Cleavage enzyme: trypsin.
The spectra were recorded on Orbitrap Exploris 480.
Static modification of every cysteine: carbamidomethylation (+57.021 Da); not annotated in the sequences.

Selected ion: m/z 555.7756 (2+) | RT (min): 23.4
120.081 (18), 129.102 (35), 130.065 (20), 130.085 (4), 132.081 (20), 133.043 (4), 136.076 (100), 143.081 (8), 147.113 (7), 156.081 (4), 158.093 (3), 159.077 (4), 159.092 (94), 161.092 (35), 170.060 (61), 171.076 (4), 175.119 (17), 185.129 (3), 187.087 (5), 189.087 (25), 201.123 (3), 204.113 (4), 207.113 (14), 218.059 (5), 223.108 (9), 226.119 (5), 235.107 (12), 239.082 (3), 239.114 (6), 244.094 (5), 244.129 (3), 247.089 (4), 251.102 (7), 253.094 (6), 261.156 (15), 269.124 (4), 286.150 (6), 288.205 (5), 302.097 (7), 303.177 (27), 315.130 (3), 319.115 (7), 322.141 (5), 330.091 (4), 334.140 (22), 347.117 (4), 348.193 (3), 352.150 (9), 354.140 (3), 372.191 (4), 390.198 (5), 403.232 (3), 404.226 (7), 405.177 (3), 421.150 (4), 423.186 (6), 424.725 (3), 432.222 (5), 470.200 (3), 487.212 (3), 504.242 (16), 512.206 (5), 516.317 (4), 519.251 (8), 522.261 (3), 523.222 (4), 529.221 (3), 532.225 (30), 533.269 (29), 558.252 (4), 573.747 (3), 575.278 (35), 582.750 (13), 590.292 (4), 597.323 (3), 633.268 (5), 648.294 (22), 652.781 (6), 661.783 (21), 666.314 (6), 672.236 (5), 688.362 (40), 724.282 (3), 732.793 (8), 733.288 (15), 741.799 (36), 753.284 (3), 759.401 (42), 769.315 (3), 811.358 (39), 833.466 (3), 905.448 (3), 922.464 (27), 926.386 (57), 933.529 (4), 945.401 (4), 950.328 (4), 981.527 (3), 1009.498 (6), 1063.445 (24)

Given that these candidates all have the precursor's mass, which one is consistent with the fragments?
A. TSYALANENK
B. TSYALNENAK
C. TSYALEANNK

(A)

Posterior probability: 99%
Ions assigned: 136.076 = Y immonium; 759.401 = y(7); 688.362 = y(6); 161.092 = a(2); 575.278 = y(5); 129.102 = y(1)-H2O; 922.464 = y(8); 189.087 = b(2); 334.140 = b(3)-H2O; 504.242 = y(4); 261.156 = y(2); 352.150 = b(3); 147.113 = y(1); 1009.498 = y(9); 423.186 = b(4); 322.141 = int(SYA); 390.198 = y(3); 130.085 = y(1)-NH3; 171.076 = b(2)-H2O; 372.191 = y(3)-H2O; 558.252 = y(5)-NH3; 244.129 = y(2)-NH3; 487.212 = y(4)-NH3; 348.193 = int(YAL); 315.130 = int(ANE); 405.177 = b(4)-H2O